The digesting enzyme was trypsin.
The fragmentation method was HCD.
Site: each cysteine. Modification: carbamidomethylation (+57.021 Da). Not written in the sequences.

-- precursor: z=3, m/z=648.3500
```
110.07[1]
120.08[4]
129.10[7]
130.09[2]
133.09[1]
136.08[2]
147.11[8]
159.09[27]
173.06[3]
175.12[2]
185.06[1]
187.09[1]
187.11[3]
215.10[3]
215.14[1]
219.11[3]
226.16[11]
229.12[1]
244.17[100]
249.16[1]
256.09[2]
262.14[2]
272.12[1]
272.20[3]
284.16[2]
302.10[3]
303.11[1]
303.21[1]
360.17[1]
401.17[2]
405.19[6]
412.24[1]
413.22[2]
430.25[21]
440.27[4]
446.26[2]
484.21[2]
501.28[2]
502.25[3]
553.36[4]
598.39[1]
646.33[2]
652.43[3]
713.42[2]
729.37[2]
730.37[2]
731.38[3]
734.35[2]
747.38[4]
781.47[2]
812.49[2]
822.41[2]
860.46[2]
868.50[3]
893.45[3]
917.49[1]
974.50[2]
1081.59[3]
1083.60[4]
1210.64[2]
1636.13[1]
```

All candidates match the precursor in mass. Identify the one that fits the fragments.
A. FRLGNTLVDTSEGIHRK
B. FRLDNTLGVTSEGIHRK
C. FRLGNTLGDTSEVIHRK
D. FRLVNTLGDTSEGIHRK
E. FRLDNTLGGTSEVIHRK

E, peptide FRLDNTLGGTSEVIHRK. b and y ions matched to peaks: 4 for A, 9 for B, 9 for C, 4 for D and 13 for E.

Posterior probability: 90%
Fragment ions: y1+ (147.11); y1-H2O+ (129.10); b6+ (747.38); y10+ (1083.60); y4+ (553.36); y3+ (440.27); F immonium (120.08); y7+ (868.50); y5+ (652.43); b9+ (974.50); b7+ (860.46); y1-NH3+ (130.09); b5+ (646.33); y6+ (781.47); b6-H2O+ (729.37); y2+ (303.21); H immonium (110.07); b8+ (917.49)